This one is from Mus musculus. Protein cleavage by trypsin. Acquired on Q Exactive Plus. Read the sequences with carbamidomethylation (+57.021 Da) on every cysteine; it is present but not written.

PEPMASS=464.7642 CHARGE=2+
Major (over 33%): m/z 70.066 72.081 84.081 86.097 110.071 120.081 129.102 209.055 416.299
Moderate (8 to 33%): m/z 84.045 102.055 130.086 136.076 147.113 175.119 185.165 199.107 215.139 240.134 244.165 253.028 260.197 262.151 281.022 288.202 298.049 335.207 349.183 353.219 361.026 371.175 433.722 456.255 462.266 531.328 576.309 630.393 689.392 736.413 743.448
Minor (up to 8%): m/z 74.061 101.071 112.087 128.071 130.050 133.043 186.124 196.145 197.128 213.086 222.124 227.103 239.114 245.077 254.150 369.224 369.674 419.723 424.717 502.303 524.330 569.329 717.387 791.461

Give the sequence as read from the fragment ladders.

The neutral mass calculated from the precursor m/z 464.7642 and charge 2+ is 927.514 Da.

The y series goes from the C-terminus, and its starting value is water plus a proton (19.018):
y1 175.119: +156.101 = R
y2 262.151: +87.032 = S
y3 349.183: +87.032 = S
y4 462.266: +113.083 = L/I
y5 576.309: +114.043 = N
y6 689.392: +113.083 = L/I
MH+ minus the last y ion: 239.13 = a stretch of undetermined residues

Stepping through the b ions from the N-terminus, beginning from a proton (1.007):
b 240.134: +239.127 = a stretch of undetermined residues
b 353.219: +113.085 = L/I

Together the steps give (239.127 Da)LNLSSR, with each open stretch written as its mass. Read L as L or I.

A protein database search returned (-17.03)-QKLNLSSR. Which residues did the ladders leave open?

239.127 Da is (-17.03)-QK, whose residues add up to 239.127.
Peptide mass: 927.514 Da (calculated).

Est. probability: 0.99
Peak identities: 84.045: a1+ | 84.081: immonium K-NH3 | 86.097: immonium L/I | 101.071: immonium Q | 112.087: immonium R-NH3 | 175.119: y1+ | 222.124: b2-H2O+ | 240.134: b2+ | 262.151: y2+ | 335.207: b3-H2O+ | 349.183: y3+ | 353.219: b3+ | 456.255: parent-NH3++ | 462.266: y4+ | 576.309: y5+ | 689.392: y6+